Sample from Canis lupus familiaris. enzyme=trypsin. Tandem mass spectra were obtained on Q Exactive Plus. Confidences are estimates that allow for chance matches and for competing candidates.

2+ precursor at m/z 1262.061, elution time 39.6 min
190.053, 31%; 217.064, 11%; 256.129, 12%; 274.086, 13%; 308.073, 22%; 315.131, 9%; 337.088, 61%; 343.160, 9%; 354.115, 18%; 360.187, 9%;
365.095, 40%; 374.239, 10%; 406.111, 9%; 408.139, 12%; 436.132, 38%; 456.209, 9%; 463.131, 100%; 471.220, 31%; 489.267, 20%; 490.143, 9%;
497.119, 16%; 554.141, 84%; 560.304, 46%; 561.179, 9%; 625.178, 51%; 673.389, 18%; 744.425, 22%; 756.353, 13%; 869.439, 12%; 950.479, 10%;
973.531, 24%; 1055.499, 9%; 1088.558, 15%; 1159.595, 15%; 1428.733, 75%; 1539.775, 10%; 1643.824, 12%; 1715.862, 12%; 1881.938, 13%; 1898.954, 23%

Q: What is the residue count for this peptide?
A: 24 residues long.

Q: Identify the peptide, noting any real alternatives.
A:
1. (ac)-M(ox)M(ox)C(cam)GAPSASQPATADTQAIADQVK (0.99)

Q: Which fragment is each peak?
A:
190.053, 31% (b1); 217.064, 11% (n/a); 256.129, 12% (internal APS); 274.086, 13% (n/a); 308.073, 22% (internal M(ox)C(cam)); 315.131, 9% (internal ADQ); 337.088, 61% (b2); 343.160, 9% (internal DQV); 354.115, 18% (n/a); 360.187, 9% (n/a);
365.095, 40% (internal M(ox)C(cam)G); 374.239, 10% (y3); 406.111, 9% (n/a); 408.139, 12% (n/a); 436.132, 38% (internal M(ox)C(cam)GA); 456.209, 9% (internal PATAD); 463.131, 100% (n/a); 471.220, 31% (internal PSASQ); 489.267, 20% (y4); 490.143, 9% (b4-CH4SO);
497.119, 16% (b3); 554.141, 84% (b4); 560.304, 46% (y5); 561.179, 9% (b5-CH4SO); 625.178, 51% (b5); 673.389, 18% (y6); 744.425, 22% (y7); 756.353, 13% (n/a); 869.439, 12% (n/a); 950.479, 10% (n/a);
973.531, 24% (y9); 1055.499, 9% (n/a); 1088.558, 15% (y10); 1159.595, 15% (y11); 1428.733, 75% (y14); 1539.775, 10% (y15-NH3); 1643.824, 12% (y16); 1715.862, 12% (n/a); 1881.938, 13% (n/a); 1898.954, 23% (y19)